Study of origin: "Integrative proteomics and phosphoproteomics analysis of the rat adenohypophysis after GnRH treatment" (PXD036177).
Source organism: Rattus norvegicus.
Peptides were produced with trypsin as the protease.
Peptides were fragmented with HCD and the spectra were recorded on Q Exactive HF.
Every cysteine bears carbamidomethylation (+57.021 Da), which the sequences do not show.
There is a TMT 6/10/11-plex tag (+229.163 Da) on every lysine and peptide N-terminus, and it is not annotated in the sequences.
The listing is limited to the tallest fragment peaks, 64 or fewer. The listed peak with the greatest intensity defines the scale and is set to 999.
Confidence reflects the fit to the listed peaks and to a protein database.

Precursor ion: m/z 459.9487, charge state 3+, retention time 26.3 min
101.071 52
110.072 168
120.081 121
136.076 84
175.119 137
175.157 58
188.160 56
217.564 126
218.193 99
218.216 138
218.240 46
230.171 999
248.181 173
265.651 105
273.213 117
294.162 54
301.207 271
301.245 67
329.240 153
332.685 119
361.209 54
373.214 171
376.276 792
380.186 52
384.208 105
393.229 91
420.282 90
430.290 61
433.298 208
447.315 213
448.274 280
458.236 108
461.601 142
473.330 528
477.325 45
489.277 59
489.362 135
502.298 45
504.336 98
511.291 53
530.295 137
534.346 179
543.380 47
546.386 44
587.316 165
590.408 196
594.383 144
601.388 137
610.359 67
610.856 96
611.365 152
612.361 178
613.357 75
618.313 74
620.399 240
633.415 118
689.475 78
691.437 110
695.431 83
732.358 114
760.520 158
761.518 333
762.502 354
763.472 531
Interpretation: RPFDSGLK (0.90)
Calculated monoisotopic mass: 1376.8182 Da
Share of listed intensity explained: 23%
Cleavages seen: 4 of 7
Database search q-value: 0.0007
Measured neutral mass: 1376.824 Da
Order not fixed by the main ion series: R1-D4
Fragment assignments: y(1) = 376.276 | y(2) = 489.362 | y(3) = 546.386 | y(4) = 633.415 | b(4)++ = 373.214 | imm F = 120.081 | whole tag = 230.171